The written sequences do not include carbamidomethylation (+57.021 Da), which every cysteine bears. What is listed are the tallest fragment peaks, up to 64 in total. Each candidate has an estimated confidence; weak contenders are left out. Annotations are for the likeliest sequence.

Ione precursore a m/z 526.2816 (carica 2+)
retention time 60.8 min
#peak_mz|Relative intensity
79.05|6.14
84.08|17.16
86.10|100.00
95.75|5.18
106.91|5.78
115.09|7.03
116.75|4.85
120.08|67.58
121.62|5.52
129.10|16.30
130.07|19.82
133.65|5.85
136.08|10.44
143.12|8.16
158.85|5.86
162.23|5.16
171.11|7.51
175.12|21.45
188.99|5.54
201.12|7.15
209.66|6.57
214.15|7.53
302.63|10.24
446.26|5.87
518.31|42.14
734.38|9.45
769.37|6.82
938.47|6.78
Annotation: y1+ +R = 175.12; y4+ +PVF = 518.31; y6+ +TD = 734.38; y8+ +GF = 938.47; b2+ +LG = 171.11; a2+ = 143.12; imm. L/I = 86.10; imm. F = 120.08
Call: LGFTDPVFR - 0.99
Modifications: none
Formula: C50H74N12O13
Calculated mass: 1050.5498 Da
Backbone bonds with an ion: 5 of 8
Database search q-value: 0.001
Protein: FMN hydroxy acid dehydrogenase domain-containing protein (ASPBRDRAFT_678440, A0A1L9UE76)
Residues: 207-215
Taxon: Aspergillus brasiliensis
Neutral mass: 1050.549 Da

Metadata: Organism of origin: Aspergillus brasiliensis CBS 101740. Conditions of this sample: strain: CBS 101740; material: conidia; treatment: untreated control; dose: 0 J/cm2. The enzyme used for digestion was trypsin. The mass spectrometer used for acquisition was Q Exactive HF.